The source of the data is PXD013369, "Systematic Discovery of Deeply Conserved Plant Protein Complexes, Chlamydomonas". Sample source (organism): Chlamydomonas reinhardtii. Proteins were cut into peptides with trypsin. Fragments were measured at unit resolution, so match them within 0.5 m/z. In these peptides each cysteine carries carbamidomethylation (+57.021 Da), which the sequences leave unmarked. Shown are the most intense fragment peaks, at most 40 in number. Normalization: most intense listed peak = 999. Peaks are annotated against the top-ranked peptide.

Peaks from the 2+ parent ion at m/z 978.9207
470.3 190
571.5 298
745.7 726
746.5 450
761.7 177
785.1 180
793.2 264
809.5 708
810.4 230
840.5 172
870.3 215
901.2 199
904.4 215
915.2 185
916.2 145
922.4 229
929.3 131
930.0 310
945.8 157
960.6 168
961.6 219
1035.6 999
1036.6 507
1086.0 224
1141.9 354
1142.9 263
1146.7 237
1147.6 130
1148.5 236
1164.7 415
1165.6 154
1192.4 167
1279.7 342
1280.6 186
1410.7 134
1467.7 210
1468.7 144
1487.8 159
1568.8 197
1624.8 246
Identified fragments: 470.3 y3; 809.5 y6; 1035.6 y8; 1164.7 y9; 1279.7 y10; 1410.7 y11; 1467.7 y12; 1568.8 y13; 785.1 y13++; 922.4 b8; 1148.5 b10; 1487.8 b13; 1624.8 b14; 1146.7 y9-H2O; 840.5 y14-H2O++; 904.4 b8-H2O; 810.4 y6 isotope; 1036.6 y8 isotope; 1147.6 y9-H2O isotope; 1165.6 y9 isotope; 1280.6 y10 isotope; 1468.7 y12 isotope
Peptide matches: {"VCETGMDEPEPEIHWK": "99%"}
Theoretical neutral mass: 1955.8393 Da
Mass error: -6.4 ppm
Explained intensity: 57%
Precursor neutral mass: 1955.827 Da